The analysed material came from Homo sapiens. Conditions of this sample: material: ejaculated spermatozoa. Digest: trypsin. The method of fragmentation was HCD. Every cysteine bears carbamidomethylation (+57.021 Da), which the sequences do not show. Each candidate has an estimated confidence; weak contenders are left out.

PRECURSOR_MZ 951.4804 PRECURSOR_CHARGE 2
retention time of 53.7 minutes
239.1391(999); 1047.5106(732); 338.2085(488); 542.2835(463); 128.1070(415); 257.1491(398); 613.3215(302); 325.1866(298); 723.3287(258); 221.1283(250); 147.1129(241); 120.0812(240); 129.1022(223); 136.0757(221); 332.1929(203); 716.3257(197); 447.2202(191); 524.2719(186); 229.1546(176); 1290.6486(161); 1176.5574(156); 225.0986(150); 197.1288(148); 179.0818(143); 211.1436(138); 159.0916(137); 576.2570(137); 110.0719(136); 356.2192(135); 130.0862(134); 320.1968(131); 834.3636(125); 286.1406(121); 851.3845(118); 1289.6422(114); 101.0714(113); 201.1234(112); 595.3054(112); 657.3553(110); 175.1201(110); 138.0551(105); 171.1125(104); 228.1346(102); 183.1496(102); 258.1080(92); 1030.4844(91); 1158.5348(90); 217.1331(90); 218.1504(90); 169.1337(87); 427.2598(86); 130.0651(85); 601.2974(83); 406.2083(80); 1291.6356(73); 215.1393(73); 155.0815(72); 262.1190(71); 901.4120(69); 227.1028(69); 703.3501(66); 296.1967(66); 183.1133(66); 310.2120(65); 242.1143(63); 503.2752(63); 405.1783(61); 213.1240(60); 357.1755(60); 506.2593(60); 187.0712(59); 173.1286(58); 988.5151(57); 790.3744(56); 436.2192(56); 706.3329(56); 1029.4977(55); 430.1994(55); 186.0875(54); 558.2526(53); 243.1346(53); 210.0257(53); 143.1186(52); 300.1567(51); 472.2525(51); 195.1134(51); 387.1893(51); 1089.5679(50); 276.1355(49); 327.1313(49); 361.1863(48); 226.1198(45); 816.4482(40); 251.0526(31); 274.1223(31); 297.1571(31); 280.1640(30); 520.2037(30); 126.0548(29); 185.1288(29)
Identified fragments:
* 101.07 = imm. Q
* 120.08 = imm. F
* 128.11 = a1
* 129.10 = y1-H2O
* 130.09 = y1-NH3
* 143.12 = internal-VA-CO
* 147.11 = y1
* 169.13 = internal-PV-CO
* 171.11 = internal-VA
* 173.13 = internal-TV-CO
* 183.11 = internal-TV-H2O
* 185.13 = internal-AL
* 186.09 = internal-GQ
* 187.07 = internal-AD
* 197.13 = internal-PV
* 201.12 = internal-TV
* 215.14 = internal-LE-CO
* 227.10 = internal-EP
* 228.13 = internal-VQ
* 229.15 = a2
* 239.14 = b2-H2O
* 243.13 = internal-LE
* 257.15 = b2
* 258.11 = internal-ADA
* 276.14 = internal-QF
* 286.14 = internal-VAD
* 300.16 = internal-DAL
* 325.19 = internal-PVQ
* 332.19 = y3
* 338.21 = b3-H2O
* 356.22 = b3
* 357.18 = internal-VADA
* 387.19 = internal-TVAD
* 405.18 = internal-QFE
* 427.26 = b4
* 430.20 = y4-NH3
* 447.22 = y4
* 472.25 = internal-PVQF
* 520.20 = internal-QFED
* 524.27 = b5-H2O
* 542.28 = b5
* 558.25 = y5-H2O
* 576.26 = y5
* 595.31 = b6-H2O
* 601.30 = internal-PVQFE
* 613.32 = b6
* 716.33 = internal-PVQFED
* 723.33 = y6
* 834.36 = y7-NH3
* 851.38 = y7
* 1029.50 = y9-H2O
* 1030.48 = y9-NH3
* 1047.51 = y9
* 1158.53 = y10-H2O
* 1176.56 = y10
* 1289.64 = y11
* 1290.65 = y11 iso1
First choice: [+42.0106]-LTVADALEPVQFEDGQK
Assignment confidence: near certain, 99%
PTMs: acetylation on the N-terminus
Formula: C84H132N20O30
Calculated mass: 1900.9418 Da
Precursor mass error: +2.3 ppm
Matched intensity: 73%
Bond coverage: 13 of 16
Protein: cAMP-dependent protein kinase type I-alpha regulatory subunit (PRKAR1A, P10644)
Residues: 265-281
Taxon: Homo sapiens
Order taken from the database: L1-T2, P9-V10, G15-Q16